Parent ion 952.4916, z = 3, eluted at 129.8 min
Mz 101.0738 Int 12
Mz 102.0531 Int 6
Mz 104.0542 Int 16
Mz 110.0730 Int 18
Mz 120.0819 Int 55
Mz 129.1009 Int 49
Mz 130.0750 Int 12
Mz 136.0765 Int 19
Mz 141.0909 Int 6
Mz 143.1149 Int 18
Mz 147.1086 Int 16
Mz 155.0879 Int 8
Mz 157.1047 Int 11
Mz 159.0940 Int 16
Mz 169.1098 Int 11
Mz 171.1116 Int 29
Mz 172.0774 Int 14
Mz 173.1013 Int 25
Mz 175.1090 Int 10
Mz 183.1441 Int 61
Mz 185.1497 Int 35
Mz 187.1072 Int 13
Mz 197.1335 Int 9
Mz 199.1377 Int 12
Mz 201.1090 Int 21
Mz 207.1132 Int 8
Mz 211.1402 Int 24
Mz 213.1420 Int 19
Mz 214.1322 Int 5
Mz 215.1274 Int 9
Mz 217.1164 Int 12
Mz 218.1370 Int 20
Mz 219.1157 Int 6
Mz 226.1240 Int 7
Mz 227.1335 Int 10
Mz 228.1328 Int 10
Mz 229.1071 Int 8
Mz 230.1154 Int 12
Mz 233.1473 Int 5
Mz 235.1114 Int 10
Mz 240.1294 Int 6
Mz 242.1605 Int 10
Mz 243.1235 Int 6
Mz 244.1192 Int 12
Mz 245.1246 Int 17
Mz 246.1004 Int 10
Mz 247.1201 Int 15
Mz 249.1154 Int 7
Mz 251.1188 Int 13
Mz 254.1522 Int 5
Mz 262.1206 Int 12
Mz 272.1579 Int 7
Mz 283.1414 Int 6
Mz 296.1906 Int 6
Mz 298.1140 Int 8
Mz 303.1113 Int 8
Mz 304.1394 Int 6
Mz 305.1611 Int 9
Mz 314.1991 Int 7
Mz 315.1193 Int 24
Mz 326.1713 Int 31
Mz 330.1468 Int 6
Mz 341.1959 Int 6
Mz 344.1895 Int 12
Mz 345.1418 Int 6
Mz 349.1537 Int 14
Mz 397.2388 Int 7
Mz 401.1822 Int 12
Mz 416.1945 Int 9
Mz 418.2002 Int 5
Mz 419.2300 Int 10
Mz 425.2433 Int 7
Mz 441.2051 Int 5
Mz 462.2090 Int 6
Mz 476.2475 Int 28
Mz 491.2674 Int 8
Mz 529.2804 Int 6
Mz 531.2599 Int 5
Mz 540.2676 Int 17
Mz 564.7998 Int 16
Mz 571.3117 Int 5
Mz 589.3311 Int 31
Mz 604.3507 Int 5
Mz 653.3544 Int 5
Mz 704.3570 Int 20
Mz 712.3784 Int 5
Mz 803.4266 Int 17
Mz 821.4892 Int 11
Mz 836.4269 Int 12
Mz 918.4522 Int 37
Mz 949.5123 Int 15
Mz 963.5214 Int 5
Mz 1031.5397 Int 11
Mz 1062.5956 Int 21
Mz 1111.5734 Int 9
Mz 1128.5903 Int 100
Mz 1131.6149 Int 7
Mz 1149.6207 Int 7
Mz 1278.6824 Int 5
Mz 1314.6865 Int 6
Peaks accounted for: 419.23: y4, 476.25: y5, 589.33: y6, 704.36: y7, 803.43: y8, 918.45: y9, 1031.54: y10, 1128.59: y11, 564.80: y11++, 1314.69: y13, 171.11: b2, 272.16: b3, 836.43: b8, 949.51: b9, 1062.60: b10, 1149.62: b11, 129.10: y1-H2O, 201.11: y4-H2O++, 230.12: y5-NH3++, 1111.57: y11-NH3, 254.15: b3-H2O, 1131.61: b11-H2O, 1278.68: b12-H2O, 326.17: internal PID, 345.14: internal TQD, 349.15: internal SFN, 425.24: internal VPID, 540.27: internal PIDVD, 653.35: internal PIDVDL, 104.05: M immonium, 110.07: H immonium, 120.08: F immonium
Proposed peptides: {"VATQDAIHLLSFNMSVPIDVDLGNGTK": "99%"}
Elemental formula: C125H203N33O41S
Monoisotopic mass: 2854.4535 Da
Precursor mass error: -0.2 ppm
Bond coverage: 15 of 26
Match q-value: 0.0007
Residues the ladder does not order: V1-A2, Q4-H8, F12-M14, S15-V16, N24-K27

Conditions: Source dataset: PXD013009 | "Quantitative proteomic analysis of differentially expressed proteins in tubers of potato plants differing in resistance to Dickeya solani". Derived from Solanum tuberosum. Recorded for this sample: material: tuber tissue. Protease used: trypsin. The mass spectrometer was Q Exactive.